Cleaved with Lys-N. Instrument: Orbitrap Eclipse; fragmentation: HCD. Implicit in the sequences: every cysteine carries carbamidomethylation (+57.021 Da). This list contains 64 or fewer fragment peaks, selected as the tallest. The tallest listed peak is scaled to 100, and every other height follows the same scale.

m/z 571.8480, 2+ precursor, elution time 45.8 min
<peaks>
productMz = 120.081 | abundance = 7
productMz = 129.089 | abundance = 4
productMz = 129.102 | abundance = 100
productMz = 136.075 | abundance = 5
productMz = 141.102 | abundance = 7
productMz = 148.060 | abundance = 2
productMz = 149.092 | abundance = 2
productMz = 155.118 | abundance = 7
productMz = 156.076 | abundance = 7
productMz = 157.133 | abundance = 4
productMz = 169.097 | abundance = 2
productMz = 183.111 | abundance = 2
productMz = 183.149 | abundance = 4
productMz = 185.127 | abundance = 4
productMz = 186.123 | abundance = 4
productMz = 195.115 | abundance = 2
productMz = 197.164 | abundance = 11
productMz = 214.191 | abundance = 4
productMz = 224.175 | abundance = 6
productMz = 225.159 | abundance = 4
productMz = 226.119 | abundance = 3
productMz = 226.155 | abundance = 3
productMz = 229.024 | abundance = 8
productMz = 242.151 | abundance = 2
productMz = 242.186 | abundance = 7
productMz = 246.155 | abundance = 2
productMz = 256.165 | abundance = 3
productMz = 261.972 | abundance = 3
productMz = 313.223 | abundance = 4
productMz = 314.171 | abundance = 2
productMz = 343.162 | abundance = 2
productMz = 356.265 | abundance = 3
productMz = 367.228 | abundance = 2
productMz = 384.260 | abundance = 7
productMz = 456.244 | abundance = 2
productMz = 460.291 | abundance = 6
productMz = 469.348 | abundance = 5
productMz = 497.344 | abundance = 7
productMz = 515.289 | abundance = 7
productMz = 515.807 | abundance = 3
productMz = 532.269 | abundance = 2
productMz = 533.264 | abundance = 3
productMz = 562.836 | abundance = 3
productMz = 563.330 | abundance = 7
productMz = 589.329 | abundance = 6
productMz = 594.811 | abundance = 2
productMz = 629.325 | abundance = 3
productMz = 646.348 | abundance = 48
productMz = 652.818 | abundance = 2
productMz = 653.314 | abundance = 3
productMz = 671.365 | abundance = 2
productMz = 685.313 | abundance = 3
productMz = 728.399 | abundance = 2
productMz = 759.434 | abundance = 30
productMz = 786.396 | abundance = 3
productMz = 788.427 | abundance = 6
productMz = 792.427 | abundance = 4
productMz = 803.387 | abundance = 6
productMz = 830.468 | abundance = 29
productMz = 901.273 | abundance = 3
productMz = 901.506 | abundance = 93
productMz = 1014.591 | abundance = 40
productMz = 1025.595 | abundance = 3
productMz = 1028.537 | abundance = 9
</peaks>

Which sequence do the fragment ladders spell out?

The neutral mass of the precursor (m/z 571.8480, 2+) is 1141.681 Da.

Start at 19.018 (water plus a proton) and follow the y series from the C-terminus:
y? 460.291: +441.273 = residues left unassigned
y? 589.329: +129.038 = E
y? 646.348: +57.019 = G
y? 759.434: +113.086 = L/I
y? 830.468: +71.034 = A
y? 901.506: +71.038 = A
y? 1014.591: +113.085 = L/I
What remains between the final y ion and the whole peptide (MH+)? 128.10 = K

b ladder as read from the N-terminus, with a proton (1.007) as the base:
b2 242.186: +241.179 = a gap, perhaps K + L/I
b3 313.223: +71.037 = A
b4 384.260: +71.037 = A
b5 497.344: +113.084 = L/I

Sequence with mass gaps: KLAALGE(441.273 Da). Mass does not tell L from I, so L stands for either.

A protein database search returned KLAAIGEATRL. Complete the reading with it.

ATRL accounts for the 441.273 gap (calc. 441.270).
Calculated mass 1141.682 Da; observed 1141.681 Da.

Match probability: 0.99
Fragment assignments: internal LA-CO = 157.13, internal LA = 185.13, a2 = 214.19, b2-H2O = 224.18, b2-NH3 = 225.16, internal AIG = 242.15, b2 = 242.19, internal LAA = 256.17, b3 = 313.22, a4 = 356.27, b4 = 384.26, y4 = 460.29, a5 = 469.35, b5 = 497.34, precursor-H2O(2+) = 562.84, precursor-NH3(2+) = 563.33, y5 = 589.33, y6-NH3 = 629.33, y6 = 646.35, y7 = 759.43, y8 = 830.47, y9 = 901.51, y10 = 1014.59